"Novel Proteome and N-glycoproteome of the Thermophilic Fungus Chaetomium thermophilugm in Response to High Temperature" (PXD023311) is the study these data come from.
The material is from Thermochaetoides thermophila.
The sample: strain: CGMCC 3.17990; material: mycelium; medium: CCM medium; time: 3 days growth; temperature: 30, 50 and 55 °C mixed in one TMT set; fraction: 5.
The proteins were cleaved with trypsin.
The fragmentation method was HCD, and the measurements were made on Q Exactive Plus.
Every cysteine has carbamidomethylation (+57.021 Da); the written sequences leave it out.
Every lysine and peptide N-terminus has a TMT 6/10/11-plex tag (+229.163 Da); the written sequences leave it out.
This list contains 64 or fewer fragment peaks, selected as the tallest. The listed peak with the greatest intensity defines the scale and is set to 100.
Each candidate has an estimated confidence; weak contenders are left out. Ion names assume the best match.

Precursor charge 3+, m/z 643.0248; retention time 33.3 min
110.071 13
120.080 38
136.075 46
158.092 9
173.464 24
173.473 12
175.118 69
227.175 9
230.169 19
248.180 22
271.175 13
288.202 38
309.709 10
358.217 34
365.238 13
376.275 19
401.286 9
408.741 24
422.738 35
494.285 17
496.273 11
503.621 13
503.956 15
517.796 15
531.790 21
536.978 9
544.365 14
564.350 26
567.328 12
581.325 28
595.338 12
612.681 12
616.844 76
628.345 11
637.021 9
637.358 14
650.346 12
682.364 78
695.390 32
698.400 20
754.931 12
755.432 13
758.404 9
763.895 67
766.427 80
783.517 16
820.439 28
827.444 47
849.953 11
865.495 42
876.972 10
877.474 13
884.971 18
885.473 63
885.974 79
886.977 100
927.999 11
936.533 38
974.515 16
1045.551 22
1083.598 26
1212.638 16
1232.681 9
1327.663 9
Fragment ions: y1 +R = 175.118, y2 +I = 288.202, y3 +L = 401.286, y4 +Y = 564.350, y5 +M = 695.390, y6 +A = 766.427, y7 +V = 865.495, y8 +A = 936.533, y9 +F = 1083.598, y10 +E = 1212.638, y11 +D = 1327.663, b4^2 = 358.217, b5^2 +E = 422.738, b6^2 +F = 496.273, b7^2 +A = 531.790, b8^2 +V = 581.325, b9 +A = 1232.681, b9^2 = 616.844, b10^2 +M = 682.364, b11^2 +Y = 763.895, b12^2 +L = 820.439, b13^2 +I = 876.972, y1-NH3 = 158.092, y2-NH3 = 271.175, b4-NH3 = 698.400, b5-NH3 = 827.444, b6-NH3 = 974.515, b7-NH3 = 1045.551, parent-H2O^3 = 637.021, int. LI = 227.175, imm F = 120.080, imm Y = 136.075, cleaved tag = 230.169, parent-H2O^3 M+1 = 637.358, b13^2 M+1 = 877.474
Peptide call: LTRDEFAVAMYLIR (firm, 99%)
Formula: C85[13C]4H144N21[15N]O23S | Calculated monoisotopic mass: 1926.0600 Da | Error: -3.8 ppm | Explained intensity: 63% | Backbone bonds with an ion: 11 of 13 | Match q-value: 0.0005 | Taxon: Chaetomium thermophilum | Precursor neutral mass: 1926.053 Da | Residues whose order the peaks leave open: L1-R3